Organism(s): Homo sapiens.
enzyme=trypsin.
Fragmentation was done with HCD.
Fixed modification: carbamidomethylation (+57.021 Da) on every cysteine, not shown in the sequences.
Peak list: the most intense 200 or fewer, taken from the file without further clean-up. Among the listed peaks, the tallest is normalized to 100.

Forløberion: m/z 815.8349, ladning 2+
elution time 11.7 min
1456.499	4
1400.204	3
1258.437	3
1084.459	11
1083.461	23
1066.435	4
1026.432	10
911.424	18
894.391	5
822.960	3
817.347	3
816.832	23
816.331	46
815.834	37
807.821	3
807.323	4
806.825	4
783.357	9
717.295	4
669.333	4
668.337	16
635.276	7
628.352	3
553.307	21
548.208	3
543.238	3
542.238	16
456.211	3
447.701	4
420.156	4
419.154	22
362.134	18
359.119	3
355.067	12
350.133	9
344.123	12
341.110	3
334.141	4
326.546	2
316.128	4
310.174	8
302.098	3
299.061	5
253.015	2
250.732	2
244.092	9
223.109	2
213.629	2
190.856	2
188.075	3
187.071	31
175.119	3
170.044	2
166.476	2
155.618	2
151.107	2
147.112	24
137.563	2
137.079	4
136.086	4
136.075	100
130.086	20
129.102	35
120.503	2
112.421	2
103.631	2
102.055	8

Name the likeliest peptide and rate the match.
1) (pyro)-QSYGEGDQDDRSYK (0.99)

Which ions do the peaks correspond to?
147.112 y1, 310.174 y2, 553.307 y4, 668.337 y5, 783.357 y6, 911.424 y7, 456.211 y7++, 1026.432 y8, 1083.461 y9, 542.238 y9++, 635.276 y11++, 362.134 b3, 419.154 b4, 548.208 b5, 129.102 y1-H2O, 130.086 y1-NH3, 894.391 y7-NH3, 447.701 y7-NH3++, 1066.435 y9-NH3, 344.123 b3-H2O, 334.141 a3, 806.825 prec-H2O++, 815.834 prec++, 187.071 internal GE, 244.092 internal DQ, 302.098 internal EGD, 350.133 internal YGE, 359.119 internal DQD, 102.055 Imm-E, 136.075 Imm-Y, 137.079 Imm-Y M+1, 188.075 internal GE M+1, 420.156 b4 M+1, 807.323 prec-H2O++ M+1, 807.821 prec-H2O++ M+2, 816.331 prec++ M+1, 816.832 prec++ M+2, 1084.459 y9 M+1

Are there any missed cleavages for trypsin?
Cleavage was missed after R11, for a total of 1.

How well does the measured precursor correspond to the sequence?
Computed m/z 815.8344, giving +0.6 ppm error.